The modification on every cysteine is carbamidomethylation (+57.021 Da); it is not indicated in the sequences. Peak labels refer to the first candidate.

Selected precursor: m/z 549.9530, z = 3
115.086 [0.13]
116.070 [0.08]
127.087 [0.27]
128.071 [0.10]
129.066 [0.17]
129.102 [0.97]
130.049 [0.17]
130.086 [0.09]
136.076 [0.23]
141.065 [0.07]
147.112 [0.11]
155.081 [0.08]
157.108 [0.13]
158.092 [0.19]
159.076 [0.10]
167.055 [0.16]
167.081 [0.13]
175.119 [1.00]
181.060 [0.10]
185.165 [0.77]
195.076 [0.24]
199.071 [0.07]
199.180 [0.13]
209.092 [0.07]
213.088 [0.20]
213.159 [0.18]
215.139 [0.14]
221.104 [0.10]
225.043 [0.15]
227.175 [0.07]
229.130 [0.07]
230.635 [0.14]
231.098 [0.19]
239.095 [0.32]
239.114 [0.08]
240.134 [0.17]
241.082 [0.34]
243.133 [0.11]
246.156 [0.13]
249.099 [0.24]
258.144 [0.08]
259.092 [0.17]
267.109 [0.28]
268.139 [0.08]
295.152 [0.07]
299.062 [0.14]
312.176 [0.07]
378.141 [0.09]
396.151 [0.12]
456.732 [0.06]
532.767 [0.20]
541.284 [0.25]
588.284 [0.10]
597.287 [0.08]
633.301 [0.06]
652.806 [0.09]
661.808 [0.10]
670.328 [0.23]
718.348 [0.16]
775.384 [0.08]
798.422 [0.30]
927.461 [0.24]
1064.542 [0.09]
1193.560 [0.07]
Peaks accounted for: {"175.119": "y1 +R", "312.176": "y2 +H", "541.284": "y4 +TQ", "670.328": "y5 +E", "798.422": "y6 +K", "927.461": "y7 +E", "532.767": "y8^2+ +H", "1193.560": "y9 +E", "597.287": "y9^2+", "661.808": "y10^2+ +E", "718.348": "y11^2+ +L", "213.159": "b2 +VL", "157.108": "y1-H2O", "158.092": "y1-NH3", "295.152": "y2-NH3", "588.284": "y9-H2O^2+", "652.806": "y10-H2O^2+", "185.165": "a2", "378.141": "EEH-H2O internal", "396.151": "EEH internal"}
Sequence: VLLEEHEKETQHR
Certainty: 99%
Could also be: none
Mods: none; Molecular formula: C70H114N22O24; Theoretical neutral mass: 1646.8376 Da; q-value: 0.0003; Stretches of unproven order: V1-L2, T10-Q11

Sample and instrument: Peptides were generated by digestion with trypsin. Frag. method: HCD.